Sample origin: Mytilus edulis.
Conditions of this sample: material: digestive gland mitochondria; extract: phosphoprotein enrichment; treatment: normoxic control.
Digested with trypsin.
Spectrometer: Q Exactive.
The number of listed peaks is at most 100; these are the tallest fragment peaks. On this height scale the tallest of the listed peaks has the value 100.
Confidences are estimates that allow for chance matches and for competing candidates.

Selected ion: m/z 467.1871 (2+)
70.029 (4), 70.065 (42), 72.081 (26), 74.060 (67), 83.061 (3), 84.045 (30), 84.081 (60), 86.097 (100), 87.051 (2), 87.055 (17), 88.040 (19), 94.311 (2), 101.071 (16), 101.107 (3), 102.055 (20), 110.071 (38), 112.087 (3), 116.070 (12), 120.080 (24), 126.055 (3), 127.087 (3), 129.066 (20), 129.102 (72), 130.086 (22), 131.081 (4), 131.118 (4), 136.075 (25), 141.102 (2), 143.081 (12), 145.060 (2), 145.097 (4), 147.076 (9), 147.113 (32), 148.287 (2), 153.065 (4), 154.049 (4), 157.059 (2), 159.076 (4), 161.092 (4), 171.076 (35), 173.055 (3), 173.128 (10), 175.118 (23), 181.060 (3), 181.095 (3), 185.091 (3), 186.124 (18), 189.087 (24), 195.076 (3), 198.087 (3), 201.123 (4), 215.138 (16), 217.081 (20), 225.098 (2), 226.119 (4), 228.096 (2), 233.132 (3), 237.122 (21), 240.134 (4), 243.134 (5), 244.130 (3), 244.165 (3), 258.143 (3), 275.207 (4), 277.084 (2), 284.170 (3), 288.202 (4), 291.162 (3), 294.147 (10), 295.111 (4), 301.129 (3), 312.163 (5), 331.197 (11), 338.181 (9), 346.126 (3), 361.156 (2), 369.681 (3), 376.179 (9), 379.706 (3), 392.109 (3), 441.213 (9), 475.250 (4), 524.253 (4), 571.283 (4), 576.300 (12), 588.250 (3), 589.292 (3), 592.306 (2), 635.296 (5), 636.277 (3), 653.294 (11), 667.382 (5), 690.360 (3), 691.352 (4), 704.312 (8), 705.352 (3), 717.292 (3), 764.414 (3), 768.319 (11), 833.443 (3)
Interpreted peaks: 147.113 y1, 294.147 y2, 441.213 y3, 588.250 y4, 717.292 y5, 217.081 b2, 346.126 b3, 129.102 y1-18, 130.086 y1-17, 524.253 y4-64, 653.294 y5-64, 768.319 y6-64, 74.060 a1, 189.087 a2, 84.045 immonium E-18, 84.081 immonium K-17, 88.040 immonium D, 101.107 immonium K, 102.055 immonium E, 120.080 immonium F
Sequences that fit:
* TDEM(ox)FM(ox)K (prob. 0.99)
PTMs: oxidation on M4 and oxidation on M6
Molecular formula: C38H60N8O15S2
Calculated monoisotopic mass: 932.3620 Da
Explained intensity: 40%
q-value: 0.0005
Organism: Mytilus edulis